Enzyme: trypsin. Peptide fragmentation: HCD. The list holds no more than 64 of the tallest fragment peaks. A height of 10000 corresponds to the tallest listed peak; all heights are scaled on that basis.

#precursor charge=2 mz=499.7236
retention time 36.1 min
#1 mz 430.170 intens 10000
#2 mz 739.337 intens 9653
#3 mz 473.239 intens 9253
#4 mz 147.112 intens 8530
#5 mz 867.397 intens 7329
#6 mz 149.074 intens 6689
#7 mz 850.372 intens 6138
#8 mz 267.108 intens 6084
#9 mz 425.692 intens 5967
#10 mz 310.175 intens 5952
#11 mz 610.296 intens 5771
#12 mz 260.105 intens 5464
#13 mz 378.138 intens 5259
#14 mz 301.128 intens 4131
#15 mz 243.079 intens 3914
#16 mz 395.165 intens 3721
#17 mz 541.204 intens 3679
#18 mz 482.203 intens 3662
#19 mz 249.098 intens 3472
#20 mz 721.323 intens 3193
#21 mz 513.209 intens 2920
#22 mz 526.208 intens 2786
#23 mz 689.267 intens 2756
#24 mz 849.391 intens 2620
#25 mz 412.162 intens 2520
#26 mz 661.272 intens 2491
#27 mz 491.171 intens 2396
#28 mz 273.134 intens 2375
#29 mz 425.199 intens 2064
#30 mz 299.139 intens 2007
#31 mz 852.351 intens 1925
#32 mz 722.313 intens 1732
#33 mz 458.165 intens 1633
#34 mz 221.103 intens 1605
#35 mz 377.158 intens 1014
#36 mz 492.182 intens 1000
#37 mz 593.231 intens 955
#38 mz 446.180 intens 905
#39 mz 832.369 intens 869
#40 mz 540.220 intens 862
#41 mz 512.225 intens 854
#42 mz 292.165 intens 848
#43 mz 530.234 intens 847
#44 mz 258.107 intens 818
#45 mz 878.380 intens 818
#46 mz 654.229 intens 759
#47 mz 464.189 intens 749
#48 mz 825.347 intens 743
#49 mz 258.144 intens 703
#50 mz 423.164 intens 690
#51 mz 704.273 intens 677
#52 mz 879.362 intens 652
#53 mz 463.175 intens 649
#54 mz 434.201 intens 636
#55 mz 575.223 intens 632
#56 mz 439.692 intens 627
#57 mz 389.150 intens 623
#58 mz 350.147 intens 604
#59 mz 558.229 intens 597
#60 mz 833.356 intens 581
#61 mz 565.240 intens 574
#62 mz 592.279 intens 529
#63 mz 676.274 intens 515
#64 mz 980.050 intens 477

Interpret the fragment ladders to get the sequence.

Precursor (2+) at m/z 499.7236: neutral mass 997.433 Da.

y ladder, read from the C-terminal end, beginning with water plus a proton (19.018):
y1 147.112: +128.094 = K
y2 310.175: +163.063 = Y
y3 473.239: +163.064 = Y
y4 610.296: +137.057 = H
y5 739.337: +129.041 = E
y6 867.397: +128.060 = Q
Beyond the last y ion, up to the whole peptide (MH+): 131.04 = M

b ladder from the N-terminus, baseline proton = 1.007:
b2 260.105: +259.098 = perhaps C(+57.02) + V, or M + Q (order unknown)
b3 389.150: +129.045 = E
b4 526.208: +137.058 = H
b5 689.267: +163.059 = Y
MH+ minus water minus the last b ion: 291.16 = perhaps K + Y (order unknown)

With a calculated mass of 997.433 Da, MQEHYYK is the matched peptide.

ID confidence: confident
Matched peaks: 430.170 [internal-EHY], 739.337 [y5], 473.239 [y3], 147.112 [y1], 867.397 [y6], 850.372 [y6-NH3], 267.108 [internal-EH], 425.692 [y6-NH3²⁺], 310.175 [y2], 610.296 [y4], 260.105 [b2], 301.128 [internal-HY], 243.079 [b2-NH3], 395.165 [internal-QEH], 249.098 [internal-EH-H2O], 721.323 [y5-H2O], 526.208 [b4], 689.267 [b5], 849.391 [y6-H2O], 412.162 [internal-EHY-H2O], 661.272 [a5], 273.134 [internal-HY-CO], 425.199 [y6-H2O²⁺], 722.313 [y5-NH3], 377.158 [internal-QEH-H2O], 593.231 [internal-EHYY], 292.165 [y2-H2O], 258.107 [internal-QE], 464.189 [internal-HYY], 434.201 [y6²⁺], 389.150 [b3], 558.229 [internal-QEHY]